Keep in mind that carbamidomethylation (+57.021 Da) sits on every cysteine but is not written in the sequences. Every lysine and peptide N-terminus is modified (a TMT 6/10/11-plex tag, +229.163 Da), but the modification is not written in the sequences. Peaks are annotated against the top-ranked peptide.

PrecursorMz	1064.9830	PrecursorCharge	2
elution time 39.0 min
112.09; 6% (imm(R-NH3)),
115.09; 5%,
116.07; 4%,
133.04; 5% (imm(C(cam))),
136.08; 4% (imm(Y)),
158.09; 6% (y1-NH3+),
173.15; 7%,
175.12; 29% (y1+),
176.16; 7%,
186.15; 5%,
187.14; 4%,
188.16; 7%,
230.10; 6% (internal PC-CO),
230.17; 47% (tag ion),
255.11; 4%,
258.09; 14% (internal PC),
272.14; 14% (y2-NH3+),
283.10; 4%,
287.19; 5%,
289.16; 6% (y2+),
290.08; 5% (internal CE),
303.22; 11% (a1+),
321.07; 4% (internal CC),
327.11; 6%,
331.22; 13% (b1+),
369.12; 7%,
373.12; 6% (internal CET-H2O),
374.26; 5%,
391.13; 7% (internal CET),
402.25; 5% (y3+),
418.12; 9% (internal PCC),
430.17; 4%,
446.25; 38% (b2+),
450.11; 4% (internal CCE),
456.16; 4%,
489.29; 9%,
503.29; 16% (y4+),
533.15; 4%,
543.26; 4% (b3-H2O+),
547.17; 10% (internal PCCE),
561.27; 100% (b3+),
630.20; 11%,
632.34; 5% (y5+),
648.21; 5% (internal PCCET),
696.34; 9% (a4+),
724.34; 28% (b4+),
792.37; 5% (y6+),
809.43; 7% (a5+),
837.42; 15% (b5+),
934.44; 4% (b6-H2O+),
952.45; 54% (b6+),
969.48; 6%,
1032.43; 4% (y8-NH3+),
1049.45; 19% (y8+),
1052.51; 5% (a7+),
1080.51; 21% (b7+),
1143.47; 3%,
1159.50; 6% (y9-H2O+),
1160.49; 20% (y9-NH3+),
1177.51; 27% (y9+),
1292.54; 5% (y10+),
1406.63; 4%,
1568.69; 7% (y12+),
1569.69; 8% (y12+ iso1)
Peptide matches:
  TDDYLDQPCCETINR (0.99)
Mods: only the fixed ones
Elemental formula: C84[13C]4H138N23[15N]O33S2
Calculated mass: 2127.9404 Da
Intensity explained: 85%
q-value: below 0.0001
Protein: Rab GDP dissociation inhibitor beta (Gdi2, Q61598)
Location: 194-208
Observed mass: 2127.951 Da
Order not shown by the fragments: P8-C9

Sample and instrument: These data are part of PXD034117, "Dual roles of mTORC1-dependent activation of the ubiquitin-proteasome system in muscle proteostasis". Sample organism: Mus musculus. Conditions of this sample: material: skeletal muscle. Proteins were digested with trypsin. Run on Q Exactive HF.